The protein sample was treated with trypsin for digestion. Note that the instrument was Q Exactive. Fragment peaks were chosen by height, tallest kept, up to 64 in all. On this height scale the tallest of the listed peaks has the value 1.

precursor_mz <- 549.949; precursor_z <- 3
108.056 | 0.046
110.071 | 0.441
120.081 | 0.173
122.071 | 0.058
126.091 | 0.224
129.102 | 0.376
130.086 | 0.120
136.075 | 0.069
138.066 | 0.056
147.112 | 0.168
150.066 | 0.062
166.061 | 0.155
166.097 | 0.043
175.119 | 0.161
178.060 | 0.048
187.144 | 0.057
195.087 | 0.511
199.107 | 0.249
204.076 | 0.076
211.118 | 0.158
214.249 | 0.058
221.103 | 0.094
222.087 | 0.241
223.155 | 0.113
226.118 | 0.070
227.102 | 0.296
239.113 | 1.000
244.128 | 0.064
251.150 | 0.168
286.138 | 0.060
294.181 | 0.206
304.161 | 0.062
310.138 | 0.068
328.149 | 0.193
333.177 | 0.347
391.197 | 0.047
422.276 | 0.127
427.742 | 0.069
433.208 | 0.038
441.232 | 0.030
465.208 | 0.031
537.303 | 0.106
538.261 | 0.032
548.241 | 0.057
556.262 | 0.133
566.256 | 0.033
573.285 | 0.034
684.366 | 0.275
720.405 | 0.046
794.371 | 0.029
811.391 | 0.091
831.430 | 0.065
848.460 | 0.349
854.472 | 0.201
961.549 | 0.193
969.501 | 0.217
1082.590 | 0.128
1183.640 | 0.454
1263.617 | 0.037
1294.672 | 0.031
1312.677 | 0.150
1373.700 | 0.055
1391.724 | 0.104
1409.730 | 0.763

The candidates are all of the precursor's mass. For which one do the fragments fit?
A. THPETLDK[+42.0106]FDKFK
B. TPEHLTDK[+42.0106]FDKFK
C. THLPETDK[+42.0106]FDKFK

A, THPETLDK[+42.0106]FDKFK.

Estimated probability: 0.99
Peak labels: [(110.071, "imm(H)"), (120.081, "imm(F)"), (126.091, "imm(K(ac)-NH3)"), (129.102, "y1-H2O"), (130.086, "y1-NH3"), (147.112, "y1"), (199.107, "internal PE-CO"), (211.118, "a2"), (221.103, "b2-H2O"), (227.102, "internal PE"), (239.113, "b2"), (244.128, "internal DK"), (286.138, "internal DK[+42.0106]"), (294.181, "y2"), (310.138, "internal PET-H2O"), (328.149, "internal PET"), (391.197, "internal FDK"), (422.276, "y3"), (427.742, "y6 2+"), (433.208, "internal DK[+42.0106]F"), (441.232, "internal PETL"), (465.208, "b4"), (537.303, "y4"), (538.261, "a5"), (548.241, "b5-H2O"), (556.262, "internal PETLD"), (566.256, "b5"), (684.366, "y5"), (794.371, "b7"), (854.472, "y6"), (969.501, "y7"), (1082.590, "y8"), (1183.640, "y9"), (1294.672, "y10-H2O"), (1312.677, "y10"), (1391.724, "y11-H2O"), (1409.730, "y11")]